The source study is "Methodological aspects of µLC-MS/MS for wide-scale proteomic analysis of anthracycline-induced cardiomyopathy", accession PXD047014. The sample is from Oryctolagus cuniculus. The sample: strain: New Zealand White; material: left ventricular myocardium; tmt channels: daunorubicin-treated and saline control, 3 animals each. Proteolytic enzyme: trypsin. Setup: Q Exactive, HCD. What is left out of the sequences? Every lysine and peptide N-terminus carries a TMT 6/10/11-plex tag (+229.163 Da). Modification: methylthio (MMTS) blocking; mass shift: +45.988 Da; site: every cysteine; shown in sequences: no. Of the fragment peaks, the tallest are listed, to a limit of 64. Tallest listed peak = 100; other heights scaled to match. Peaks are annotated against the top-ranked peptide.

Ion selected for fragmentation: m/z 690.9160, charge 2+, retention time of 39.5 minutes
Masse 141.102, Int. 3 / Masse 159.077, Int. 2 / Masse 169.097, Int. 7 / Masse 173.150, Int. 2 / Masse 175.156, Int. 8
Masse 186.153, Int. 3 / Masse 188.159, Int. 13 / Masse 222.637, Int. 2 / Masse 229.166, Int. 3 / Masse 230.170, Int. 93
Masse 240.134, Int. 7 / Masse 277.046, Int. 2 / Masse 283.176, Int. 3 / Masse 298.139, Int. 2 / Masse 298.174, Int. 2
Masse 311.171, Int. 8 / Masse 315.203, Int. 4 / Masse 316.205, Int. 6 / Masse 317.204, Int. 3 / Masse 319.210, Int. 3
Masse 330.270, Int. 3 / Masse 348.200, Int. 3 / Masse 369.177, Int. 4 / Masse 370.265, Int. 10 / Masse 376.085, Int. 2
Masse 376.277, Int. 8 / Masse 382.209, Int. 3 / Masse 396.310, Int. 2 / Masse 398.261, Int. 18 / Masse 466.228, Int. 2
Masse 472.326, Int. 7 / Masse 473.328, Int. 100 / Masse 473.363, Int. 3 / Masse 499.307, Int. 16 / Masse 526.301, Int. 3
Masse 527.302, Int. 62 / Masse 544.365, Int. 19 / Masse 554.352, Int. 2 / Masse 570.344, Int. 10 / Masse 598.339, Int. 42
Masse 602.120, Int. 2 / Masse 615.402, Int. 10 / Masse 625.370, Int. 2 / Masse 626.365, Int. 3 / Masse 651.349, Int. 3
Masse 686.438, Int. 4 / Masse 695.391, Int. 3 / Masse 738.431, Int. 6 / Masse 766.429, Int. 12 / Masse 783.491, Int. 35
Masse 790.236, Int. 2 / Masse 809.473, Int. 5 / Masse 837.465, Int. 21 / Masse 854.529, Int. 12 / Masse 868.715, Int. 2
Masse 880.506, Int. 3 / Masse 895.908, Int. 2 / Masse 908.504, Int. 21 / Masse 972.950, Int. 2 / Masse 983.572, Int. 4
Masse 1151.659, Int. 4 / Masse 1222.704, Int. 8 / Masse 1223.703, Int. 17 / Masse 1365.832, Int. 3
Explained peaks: {"376.277": "y1", "473.328": "y2", "544.365": "y3", "615.402": "y4", "686.438": "y5", "783.491": "y6", "854.529": "y7", "983.572": "y8", "398.261": "b2", "527.302": "b3", "598.339": "b4", "695.391": "b5", "766.429": "b6", "837.465": "b7", "908.504": "b8", "370.265": "a2", "499.307": "a3", "570.344": "a4", "738.431": "a6", "809.473": "a7", "880.506": "a8", "141.102": "int. AP-CO", "169.097": "int. AP", "240.134": "int. APA", "298.139": "int. EAP", "311.171": "int. APAA", "369.177": "int. AEAP", "230.170": "cleaved tag"}
Ranked matches:
* PAEAPAAAPK (high)
Modified residues: only the fixed ones
Chemical formula: C57[13C]8H107N13[15N]2O17
Calculated monoisotopic mass: 1379.8178 Da
Mass error: -0.3 ppm
Intensity explained: 80%
From protein: Dihydrolipoyllysine-residue succinyltransferase component of 2-oxoglutarate dehydrogenase complex, mitochondrial (DLST, G1T9T5)
Measured neutral mass: 1379.817 Da
Order not shown by the fragments: P1-A2